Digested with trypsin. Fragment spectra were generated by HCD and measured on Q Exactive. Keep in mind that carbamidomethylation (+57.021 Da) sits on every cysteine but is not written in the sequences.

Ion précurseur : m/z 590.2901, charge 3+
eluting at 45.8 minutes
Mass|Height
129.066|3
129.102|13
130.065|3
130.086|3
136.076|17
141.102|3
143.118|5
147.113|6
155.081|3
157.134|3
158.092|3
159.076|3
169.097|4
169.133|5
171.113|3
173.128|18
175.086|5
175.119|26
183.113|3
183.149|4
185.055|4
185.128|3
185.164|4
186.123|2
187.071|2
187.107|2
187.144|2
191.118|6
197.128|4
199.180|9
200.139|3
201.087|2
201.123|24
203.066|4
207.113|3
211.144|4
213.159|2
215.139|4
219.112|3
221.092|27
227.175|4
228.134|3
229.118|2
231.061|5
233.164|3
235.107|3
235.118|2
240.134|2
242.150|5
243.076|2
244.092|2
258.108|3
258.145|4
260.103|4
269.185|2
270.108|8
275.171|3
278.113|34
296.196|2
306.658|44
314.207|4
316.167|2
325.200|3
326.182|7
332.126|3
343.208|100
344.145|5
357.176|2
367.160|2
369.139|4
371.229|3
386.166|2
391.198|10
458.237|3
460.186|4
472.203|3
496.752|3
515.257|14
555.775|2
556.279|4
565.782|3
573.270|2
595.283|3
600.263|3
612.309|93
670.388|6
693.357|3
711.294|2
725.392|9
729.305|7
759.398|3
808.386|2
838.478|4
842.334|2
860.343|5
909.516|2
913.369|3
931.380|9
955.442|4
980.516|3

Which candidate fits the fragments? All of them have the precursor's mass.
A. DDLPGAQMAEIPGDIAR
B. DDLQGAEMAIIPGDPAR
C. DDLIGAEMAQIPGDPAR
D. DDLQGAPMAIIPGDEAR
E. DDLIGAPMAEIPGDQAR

Answer: B
Looking at matched b and y ions, we get 3 for A, 16 for B, 9 for C, 5 for D and 3 for E.

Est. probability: 0.99
Marked peaks: 129.066 is int GA | 141.102 is int PA-28 | 155.081 is int PG | 157.134 is int AI-28 | 158.092 is y(1)-17 | 169.097 is int PA | 175.119 is y(1) | 183.149 is int IP-28 | 185.128 is int AI | 199.180 is int II-28 | 201.087 is int AE | 201.123 is int DL-28 | 203.066 is a(2) | 211.144 is int IP | 227.175 is int II | 229.118 is int DL | 231.061 is b(2) | 242.150 is int LQ | 258.108 is int GAE | 270.108 is int PGD | 306.658 is y(6)^2+ | 316.167 is int MAI | 325.200 is y(3)-18 | 326.182 is y(3)-17 | 332.126 is int AEM | 343.208 is y(3) | 344.145 is b(3) | 357.176 is int DLQ | 367.160 is int PGDP | 386.166 is int QGAE | 458.237 is y(4) | 472.203 is b(4) | 515.257 is y(5) | 595.283 is y(6)-17 | 600.263 is b(6) | 612.309 is y(6) | 711.294 is b(7)-18 | 725.392 is y(7) | 729.305 is b(7) | 838.478 is y(8) | 842.334 is b(8)-18 | 860.343 is b(8) | 909.516 is y(9) | 913.369 is b(9)-18 | 931.380 is b(9)